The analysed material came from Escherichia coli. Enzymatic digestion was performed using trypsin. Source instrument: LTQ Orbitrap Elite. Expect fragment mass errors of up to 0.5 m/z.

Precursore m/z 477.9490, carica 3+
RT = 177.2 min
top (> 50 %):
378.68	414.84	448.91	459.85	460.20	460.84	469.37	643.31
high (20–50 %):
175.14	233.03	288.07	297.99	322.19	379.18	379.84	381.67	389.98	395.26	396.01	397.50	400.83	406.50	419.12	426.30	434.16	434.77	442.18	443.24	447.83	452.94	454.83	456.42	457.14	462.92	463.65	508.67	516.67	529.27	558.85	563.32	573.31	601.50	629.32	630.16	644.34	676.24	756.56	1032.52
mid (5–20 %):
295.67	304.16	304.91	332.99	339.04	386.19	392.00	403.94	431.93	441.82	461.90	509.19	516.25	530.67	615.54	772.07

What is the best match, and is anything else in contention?
VTSQFILNQLLR
Match confidence: near certain
Also possible: none found

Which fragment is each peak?
378.68  y6++
643.31  y5
676.24  b6
573.31  y9++ or b10++
563.32  b5
395.26  b7++
629.32  b11++
756.56  y6
288.07  y2 or b3
529.27  y4
508.67  y8++
516.67  b9++
175.14  y1
322.19  y5++
386.19  b7-H2O++
339.04  b6++

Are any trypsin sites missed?
None were missed.

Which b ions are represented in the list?
b5, b6, b7, b9 and b11.

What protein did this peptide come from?
Uncharacterized protein YphG (yphG, P76585), residues 886 to 897.

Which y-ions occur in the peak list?
y1, y4, y5, y6 and y8.